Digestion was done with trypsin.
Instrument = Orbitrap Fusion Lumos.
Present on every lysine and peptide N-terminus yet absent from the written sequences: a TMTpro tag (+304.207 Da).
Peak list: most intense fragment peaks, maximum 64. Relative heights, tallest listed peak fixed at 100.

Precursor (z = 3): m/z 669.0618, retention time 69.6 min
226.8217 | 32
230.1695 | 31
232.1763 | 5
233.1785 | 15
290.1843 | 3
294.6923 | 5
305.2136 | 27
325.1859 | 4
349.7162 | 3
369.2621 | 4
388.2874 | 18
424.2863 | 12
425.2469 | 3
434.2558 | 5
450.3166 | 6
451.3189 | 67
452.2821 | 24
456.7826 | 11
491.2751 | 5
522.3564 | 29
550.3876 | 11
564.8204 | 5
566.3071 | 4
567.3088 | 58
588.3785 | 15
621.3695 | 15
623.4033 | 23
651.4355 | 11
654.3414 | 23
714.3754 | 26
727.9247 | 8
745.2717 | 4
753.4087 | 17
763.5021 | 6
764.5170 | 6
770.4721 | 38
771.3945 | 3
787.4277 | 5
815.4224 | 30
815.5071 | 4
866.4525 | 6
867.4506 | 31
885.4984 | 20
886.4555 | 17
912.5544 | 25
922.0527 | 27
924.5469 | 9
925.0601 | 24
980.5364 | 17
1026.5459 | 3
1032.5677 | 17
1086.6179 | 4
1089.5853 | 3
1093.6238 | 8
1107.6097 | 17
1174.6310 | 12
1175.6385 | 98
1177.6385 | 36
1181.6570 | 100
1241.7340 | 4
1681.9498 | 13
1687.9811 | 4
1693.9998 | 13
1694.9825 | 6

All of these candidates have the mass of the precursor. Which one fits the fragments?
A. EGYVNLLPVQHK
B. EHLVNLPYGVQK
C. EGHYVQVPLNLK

Option A. b and y ion matches: 13 for A, 2 for B and 3 for C.

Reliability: almost certain
Peak assignments:
451.3189,y1
867.4506,b5
305.2136,tag ion
912.5544,y5
654.3414,b3
753.4087,b4
980.5364,b6
588.3785,y2
456.7826,y5 2+
1093.6238,b7
434.2558,b1
491.2751,b2
294.6923,y2 2+
325.1859,PVQ internal
815.5071,y4